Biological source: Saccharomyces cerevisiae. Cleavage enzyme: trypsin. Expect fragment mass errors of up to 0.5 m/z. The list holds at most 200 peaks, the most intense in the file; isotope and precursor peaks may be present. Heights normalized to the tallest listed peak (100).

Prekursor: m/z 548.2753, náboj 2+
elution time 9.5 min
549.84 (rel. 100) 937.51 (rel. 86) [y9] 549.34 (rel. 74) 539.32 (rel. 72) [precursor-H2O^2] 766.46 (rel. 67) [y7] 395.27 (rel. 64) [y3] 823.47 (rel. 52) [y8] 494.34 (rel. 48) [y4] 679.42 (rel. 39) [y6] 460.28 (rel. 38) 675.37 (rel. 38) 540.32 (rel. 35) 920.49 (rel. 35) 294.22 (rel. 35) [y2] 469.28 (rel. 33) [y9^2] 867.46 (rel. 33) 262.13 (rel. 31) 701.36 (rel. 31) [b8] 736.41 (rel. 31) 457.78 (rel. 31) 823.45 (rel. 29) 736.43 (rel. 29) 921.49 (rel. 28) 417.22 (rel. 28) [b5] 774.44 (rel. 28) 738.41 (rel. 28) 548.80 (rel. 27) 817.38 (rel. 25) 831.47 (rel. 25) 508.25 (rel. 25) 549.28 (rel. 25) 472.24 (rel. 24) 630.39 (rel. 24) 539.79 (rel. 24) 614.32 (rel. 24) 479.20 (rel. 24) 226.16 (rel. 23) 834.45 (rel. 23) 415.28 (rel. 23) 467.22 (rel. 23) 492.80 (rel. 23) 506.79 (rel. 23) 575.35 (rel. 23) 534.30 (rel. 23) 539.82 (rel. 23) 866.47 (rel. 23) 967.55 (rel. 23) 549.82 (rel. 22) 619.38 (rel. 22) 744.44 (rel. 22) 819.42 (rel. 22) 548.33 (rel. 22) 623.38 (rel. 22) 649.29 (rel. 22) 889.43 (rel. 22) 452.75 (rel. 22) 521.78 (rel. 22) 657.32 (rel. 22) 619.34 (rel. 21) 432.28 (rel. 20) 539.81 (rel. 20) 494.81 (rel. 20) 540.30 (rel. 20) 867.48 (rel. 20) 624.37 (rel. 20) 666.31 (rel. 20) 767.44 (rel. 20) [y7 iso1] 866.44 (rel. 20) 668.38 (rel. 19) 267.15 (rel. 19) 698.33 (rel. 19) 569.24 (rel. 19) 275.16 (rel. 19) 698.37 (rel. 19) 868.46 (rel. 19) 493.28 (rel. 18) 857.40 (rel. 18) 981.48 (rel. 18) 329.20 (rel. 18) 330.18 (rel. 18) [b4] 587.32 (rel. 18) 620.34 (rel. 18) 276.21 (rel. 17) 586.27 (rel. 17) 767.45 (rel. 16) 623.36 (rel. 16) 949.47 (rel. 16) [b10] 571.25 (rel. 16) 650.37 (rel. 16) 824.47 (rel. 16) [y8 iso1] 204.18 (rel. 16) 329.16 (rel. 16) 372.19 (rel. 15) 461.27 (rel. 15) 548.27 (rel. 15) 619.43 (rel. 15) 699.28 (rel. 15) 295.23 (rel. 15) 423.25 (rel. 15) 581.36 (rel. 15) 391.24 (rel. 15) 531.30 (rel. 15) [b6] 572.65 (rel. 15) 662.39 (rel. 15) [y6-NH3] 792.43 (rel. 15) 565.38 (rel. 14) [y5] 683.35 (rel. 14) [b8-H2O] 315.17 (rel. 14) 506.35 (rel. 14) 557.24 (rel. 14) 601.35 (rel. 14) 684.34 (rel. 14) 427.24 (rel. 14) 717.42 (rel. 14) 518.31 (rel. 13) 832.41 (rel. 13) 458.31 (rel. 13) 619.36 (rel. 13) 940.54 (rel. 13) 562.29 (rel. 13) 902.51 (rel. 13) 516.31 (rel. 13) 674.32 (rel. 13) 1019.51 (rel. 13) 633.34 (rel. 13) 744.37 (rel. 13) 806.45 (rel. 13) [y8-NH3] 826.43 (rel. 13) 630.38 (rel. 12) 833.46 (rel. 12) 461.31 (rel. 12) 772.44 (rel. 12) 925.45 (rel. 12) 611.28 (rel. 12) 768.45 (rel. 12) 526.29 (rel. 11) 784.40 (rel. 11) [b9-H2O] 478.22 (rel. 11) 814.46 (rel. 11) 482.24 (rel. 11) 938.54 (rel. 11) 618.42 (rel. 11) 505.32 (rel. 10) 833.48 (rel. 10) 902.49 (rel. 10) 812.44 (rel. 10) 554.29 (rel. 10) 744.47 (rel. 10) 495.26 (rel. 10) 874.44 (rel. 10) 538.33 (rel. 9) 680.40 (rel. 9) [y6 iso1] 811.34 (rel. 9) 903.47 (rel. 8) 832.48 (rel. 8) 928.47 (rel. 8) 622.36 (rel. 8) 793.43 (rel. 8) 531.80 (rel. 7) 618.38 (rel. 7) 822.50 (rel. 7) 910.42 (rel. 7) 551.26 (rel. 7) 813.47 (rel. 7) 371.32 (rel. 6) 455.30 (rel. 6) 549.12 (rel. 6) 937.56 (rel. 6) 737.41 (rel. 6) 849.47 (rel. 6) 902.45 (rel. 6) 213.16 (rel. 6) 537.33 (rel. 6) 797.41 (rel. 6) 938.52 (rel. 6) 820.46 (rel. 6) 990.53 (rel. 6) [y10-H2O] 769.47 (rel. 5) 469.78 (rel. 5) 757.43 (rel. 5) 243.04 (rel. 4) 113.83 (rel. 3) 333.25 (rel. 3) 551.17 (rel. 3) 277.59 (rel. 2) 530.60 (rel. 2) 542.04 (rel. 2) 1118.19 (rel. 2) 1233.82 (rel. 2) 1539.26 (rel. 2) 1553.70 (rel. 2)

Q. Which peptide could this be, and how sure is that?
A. SANGSNAVTFK
Certainty: 99%

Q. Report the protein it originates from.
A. Triosephosphate isomerase (TPI1, P00942), residues 211 to 221.

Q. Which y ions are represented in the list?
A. y2, y3, y4, y5, y6, y7, y8 and y9.